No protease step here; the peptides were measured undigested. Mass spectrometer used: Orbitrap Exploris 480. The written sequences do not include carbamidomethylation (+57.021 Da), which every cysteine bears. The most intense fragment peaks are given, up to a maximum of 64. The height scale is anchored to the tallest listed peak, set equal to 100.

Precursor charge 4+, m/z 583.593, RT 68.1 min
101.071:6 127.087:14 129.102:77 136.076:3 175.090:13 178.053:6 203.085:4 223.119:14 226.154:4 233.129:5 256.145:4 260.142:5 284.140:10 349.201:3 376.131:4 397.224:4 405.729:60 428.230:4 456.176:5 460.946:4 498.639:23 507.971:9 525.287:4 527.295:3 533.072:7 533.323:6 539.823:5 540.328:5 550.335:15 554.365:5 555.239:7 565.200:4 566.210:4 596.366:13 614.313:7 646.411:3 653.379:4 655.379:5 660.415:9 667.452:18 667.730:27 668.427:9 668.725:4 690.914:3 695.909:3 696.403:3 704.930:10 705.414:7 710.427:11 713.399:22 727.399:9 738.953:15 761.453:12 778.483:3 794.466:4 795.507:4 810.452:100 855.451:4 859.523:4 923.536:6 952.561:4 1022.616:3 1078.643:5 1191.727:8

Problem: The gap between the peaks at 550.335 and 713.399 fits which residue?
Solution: With a residue mass of 163.063, tyrosine (Y) matches the gap of 163.064.

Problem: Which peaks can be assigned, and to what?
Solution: y4 at 550.34, y5 at 713.40, y6 at 810.45, y6^2+ at 405.73, y7 at 923.54, y12^2+ at 738.95, y14^2+ at 859.52, y15^2+ at 952.56, y16^3+ at 667.73, y17^3+ at 710.43, y17^4+ at 533.07, b2 at 203.09, b4 at 428.23, b5 at 614.31, b6 at 727.40, b7 at 855.45, b11^2+ at 655.38, b13^2+ at 761.45, b13^3+ at 507.97, b14^3+ at 540.33, y13-NH3^2+ at 794.47, b12-H2O^2+ at 695.91, b12-NH3^2+ at 696.40, a2 at 175.09, internal-KP at 226.15, internal-PW-CO at 256.15, internal-MK at 260.14, internal-PW at 284.14, internal-PWI at 397.22, internal-PKTKV at 554.37, internal-PKTKVI at 667.45, imm. Q at 101.07, imm. Y at 136.08, y17^4+ isotope at 533.32

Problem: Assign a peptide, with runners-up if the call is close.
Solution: AMKPWIQPKTKVIPYVRYL
Confidence: near certain
Competing matches: none found